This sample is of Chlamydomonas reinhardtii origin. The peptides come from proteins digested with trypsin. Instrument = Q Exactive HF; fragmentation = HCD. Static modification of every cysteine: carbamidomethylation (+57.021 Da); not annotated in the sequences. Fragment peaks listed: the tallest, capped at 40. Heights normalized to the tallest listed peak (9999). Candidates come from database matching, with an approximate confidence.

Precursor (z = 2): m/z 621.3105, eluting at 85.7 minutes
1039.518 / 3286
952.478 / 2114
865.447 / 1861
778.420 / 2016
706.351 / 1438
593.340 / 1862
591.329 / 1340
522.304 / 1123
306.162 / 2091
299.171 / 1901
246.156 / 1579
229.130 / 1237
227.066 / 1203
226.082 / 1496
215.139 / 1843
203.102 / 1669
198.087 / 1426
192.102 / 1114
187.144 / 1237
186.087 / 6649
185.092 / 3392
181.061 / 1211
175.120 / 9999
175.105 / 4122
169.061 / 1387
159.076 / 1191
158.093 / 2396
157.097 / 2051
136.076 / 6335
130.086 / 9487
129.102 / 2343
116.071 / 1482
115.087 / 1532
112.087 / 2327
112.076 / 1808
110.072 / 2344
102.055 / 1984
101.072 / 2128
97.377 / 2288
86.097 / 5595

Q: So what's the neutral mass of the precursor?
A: That works out to 1240.606 Da: (m/z − 1.00728) × 2.

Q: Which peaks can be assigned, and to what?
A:
ion	m/z
y1 +R	175.12
y2 +A	246.16
y4 +YI	522.30
y5 +A	593.34
y7 +GQ	778.42
y8 +S	865.45
y9 +S	952.48
y10 +S	1039.52
b2 +TT	203.10
y1-NH3	158.09
y2-NH3	229.13
b2-H2O	185.09
a2	175.11
internal GQ	186.09
immonium L/I	86.10
immonium Q	101.07
immonium R-NH3	112.09
immonium Y	136.08

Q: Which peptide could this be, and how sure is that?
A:
1. TTSSSGQAYIAR (0.99)

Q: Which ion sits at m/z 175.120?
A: m/z 175.120 = y1; the last residue (R), charge 1+.

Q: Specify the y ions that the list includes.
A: y1, y2, y4, y5, y7, y8, y9 and y10.

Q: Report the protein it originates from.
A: Uncharacterized protein (CHLRE_09g392867v5, A0A2K3DCH9), residues 3311 to 3322 (other genes whose proteins hold it: 1).